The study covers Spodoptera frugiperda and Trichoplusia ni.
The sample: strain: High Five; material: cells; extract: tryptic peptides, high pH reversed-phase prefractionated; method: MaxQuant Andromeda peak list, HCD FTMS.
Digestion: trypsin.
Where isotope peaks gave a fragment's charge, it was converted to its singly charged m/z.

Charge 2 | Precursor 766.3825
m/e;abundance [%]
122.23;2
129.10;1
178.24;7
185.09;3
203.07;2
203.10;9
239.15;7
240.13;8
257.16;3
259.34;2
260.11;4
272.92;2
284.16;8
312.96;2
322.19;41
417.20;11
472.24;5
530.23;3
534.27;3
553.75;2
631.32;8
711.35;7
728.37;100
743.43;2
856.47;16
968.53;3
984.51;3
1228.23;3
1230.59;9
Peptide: TTVDMQKPPPDFR
Posterior probability: 99%
Modifications: none
Elemental formula: C67H106N18O21S
Share of listed intensity explained: 81%
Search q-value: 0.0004
Peptide ends: one end was not made by the enzyme
Order not fixed by the main ion series: M5-Q6, P10-D11, F12-R13
Peak assignments:
- y2, 322.19
- y4, 534.27
- y5, 631.32
- y6, 728.37
- y7, 856.47
- y10, 1230.59
- b2, 203.10
- b4, 417.20
- y6-NH3, 711.35
- b2-H2O, 185.09
- b3-H2O, 284.16
- b5-H2O, 530.23
- internal QK, 257.16
- internal MQ, 260.11